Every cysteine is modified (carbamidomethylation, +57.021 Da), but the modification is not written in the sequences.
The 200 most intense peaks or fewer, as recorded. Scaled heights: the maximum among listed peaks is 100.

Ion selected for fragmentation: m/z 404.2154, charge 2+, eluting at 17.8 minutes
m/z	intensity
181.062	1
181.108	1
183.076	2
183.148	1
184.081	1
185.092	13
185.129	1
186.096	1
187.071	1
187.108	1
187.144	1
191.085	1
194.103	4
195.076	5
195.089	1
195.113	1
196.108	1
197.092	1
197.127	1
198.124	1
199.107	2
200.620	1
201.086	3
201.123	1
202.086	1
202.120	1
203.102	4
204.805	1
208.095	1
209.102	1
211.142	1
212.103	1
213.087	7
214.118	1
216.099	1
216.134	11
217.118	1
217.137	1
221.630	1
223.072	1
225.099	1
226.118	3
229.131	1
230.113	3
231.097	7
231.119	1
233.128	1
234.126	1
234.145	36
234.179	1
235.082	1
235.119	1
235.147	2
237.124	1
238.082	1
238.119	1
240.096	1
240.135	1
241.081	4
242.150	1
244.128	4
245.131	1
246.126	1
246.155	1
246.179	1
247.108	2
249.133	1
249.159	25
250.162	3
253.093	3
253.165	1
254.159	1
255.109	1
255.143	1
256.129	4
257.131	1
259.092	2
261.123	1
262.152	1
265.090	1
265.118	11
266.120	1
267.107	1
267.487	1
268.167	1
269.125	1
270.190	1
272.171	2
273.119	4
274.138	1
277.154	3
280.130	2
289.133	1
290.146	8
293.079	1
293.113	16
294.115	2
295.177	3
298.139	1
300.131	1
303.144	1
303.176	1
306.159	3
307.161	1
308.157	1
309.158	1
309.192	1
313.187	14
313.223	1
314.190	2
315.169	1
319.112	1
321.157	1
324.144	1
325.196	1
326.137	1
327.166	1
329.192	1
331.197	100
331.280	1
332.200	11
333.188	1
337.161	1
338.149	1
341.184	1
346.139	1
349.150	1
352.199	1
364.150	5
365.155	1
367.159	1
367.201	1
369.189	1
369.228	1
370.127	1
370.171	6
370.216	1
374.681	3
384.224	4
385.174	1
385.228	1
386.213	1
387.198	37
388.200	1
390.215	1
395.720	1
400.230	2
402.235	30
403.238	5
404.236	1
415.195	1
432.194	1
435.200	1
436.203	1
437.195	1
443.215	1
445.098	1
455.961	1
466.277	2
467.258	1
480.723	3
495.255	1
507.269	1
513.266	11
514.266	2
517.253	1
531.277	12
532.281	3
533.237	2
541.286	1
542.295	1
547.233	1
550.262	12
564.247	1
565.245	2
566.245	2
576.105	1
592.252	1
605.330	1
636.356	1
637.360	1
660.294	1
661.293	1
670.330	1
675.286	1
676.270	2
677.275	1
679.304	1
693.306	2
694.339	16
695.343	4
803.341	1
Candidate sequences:
#1 IYEAPSK: 0.99
Molecular formula: C37H58N8O12; Error: -1.5 ppm; Explained intensity: 63%; Bond coverage: 5 of 6; Protein: Ribonucleoprotein p18, mitochondrial,putative (LMXM_15_0275, E9AQ29); Position in protein: 79-85; Organism: Leishmania mexicana; Neutral mass: 806.416 Da
Explained peaks:
331.197 y3
234.145 y2
402.235 y4
249.159 a2
293.113 internal YE
694.339 y6
313.187 y3-H2O
185.092 internal PS
531.277 y5
216.134 y2-H2O
513.266 y5-H2O
265.118 internal YE-CO
332.200 y3 iso1
364.150 internal YEA
403.238 y4 iso1
695.343 y6 iso1
384.224 y4-H2O
256.129 internal APS
277.154 b2
532.281 y5 iso1
250.162 a2 iso1
201.086 internal EA
514.266 y5-H2O iso1
294.115 internal YE iso1
314.190 y3-H2O iso1
280.130 internal EAP-H2O
183.076 internal EA-H2O
238.119 internal APS-H2O
346.139 internal YEA-H2O
266.120 internal YE-CO iso1
385.228 y4-H2O iso1
217.137 y2-H2O iso1
217.118 y2-NH3
298.139 internal EAP
365.155 internal YEA iso1
186.096 internal PS iso1
257.131 internal APS iso1
385.174 internal EAPS
184.081 internal EA-H2O iso1

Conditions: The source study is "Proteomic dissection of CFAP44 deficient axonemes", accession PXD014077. The material is from Leishmania mexicana MHOM/GT/2001/U1103. Recorded for this sample: strain: MHOM/GT/2001/U1103 Cas9 T7; material: flagellar skeletons (axonemes) of promastigotes; genotype: parental (Cas9 T7); extract: detergent- and salt-insoluble flagellar skeleton fraction. The proteins underwent trypsin digestion. The peptide ions were fragmented by HCD; the mass spectrometer was Q Exactive.